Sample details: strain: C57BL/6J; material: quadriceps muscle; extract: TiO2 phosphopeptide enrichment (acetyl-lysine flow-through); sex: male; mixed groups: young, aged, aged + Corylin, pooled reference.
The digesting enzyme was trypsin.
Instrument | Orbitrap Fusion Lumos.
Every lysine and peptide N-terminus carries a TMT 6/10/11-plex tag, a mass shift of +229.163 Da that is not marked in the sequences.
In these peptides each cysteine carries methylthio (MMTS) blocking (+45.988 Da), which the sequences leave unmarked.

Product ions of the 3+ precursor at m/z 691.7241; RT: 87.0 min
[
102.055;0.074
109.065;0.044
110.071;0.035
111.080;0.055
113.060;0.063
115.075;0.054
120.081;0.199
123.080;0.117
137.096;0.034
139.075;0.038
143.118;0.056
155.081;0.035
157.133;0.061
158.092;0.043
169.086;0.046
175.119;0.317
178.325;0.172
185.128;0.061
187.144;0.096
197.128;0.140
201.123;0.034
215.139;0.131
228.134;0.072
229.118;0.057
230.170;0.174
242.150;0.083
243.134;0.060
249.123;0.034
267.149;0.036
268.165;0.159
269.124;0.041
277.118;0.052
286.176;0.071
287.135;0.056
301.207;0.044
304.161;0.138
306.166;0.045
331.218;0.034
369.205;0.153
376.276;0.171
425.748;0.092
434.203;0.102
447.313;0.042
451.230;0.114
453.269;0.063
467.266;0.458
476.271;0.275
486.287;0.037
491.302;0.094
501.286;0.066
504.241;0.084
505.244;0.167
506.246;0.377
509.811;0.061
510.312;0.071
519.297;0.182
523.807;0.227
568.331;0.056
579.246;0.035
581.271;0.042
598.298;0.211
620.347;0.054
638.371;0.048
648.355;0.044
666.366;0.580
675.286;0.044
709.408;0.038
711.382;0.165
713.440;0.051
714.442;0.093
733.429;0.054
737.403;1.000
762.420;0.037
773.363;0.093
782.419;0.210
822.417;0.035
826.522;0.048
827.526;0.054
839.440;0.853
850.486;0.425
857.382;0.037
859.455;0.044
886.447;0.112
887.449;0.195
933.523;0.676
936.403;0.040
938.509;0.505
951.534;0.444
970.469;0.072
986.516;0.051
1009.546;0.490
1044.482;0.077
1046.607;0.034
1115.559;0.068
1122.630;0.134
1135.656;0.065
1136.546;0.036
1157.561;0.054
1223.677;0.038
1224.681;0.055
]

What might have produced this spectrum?
TSTFALTIAVGALFFER
How sure: 99%

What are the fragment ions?
- 175.119: y1+
- 304.161: y2+
- 451.230: y3+
- 598.298: y4+
- 711.382: y5+
- 782.419: y6+
- 839.440: y7+
- 938.509: y8+
- 1009.546: y9+
- 1122.630: y10+
- 1223.677: y11+
- 331.218: b1+
- 519.297: b3+
- 666.366: b4+
- 737.403: b5+
- 850.486: b6+
- 951.534: b7+
- 1135.656: b9+
- 158.092: y1-NH3+
- 287.135: y2-NH3+
- 434.203: y3-NH3+
- 581.271: y4-NH3+
- 822.417: y7-NH3+
- 501.286: b3-H2O+
- 648.355: b4-H2O+
- 933.523: b7-H2O+
- 1046.607: b8-H2O+
- 491.302: a3+
- 638.371: a4+
- 709.408: a5+
- 157.133: int AL-CO
- 185.128: int AL
- 187.144: int LT-CO
- 197.128: int LT-H2O
- 215.139: int LT
- 228.134: int AVG
- 242.150: int GAL
- 249.123: int TF
- 268.165: int ALT-H2O
- 277.118: int FE
- 286.176: int ALT
- 102.055: imm E
- 120.081: imm F
- 230.170: intact tag
- 1224.681: y11+ M+1

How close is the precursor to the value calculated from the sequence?
m/z calculated: 691.7242. Resulting error: -0.2 ppm.